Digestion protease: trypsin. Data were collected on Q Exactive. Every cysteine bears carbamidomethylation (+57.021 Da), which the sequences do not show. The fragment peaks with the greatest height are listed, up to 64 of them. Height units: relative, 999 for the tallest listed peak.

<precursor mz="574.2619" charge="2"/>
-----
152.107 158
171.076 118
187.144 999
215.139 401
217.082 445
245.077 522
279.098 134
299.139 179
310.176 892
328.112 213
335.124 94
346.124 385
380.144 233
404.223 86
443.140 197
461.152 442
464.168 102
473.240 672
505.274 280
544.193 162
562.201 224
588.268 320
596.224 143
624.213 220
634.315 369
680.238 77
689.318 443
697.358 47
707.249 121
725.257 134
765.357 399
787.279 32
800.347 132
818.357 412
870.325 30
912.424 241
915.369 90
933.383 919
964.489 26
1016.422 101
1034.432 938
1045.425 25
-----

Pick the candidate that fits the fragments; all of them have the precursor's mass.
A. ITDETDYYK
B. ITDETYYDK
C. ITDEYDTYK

Answer: A

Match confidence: near certain, 99%
Peak annotations:
mz,ion
310.176,y2 +YK
473.240,y3 +Y
588.268,y4 +D
689.318,y5 +T
818.357,y6 +E
933.383,y7 +D
1034.432,y8 +T
215.139,b2 +IT
800.347,y6-H2O
915.369,y7-H2O
1016.422,y8-H2O
187.144,a2
217.082,TD internal
245.077,DE internal
279.098,DY internal
328.112,TDE-H2O internal
346.124,TDE internal
380.144,TDY internal
461.152,DETD internal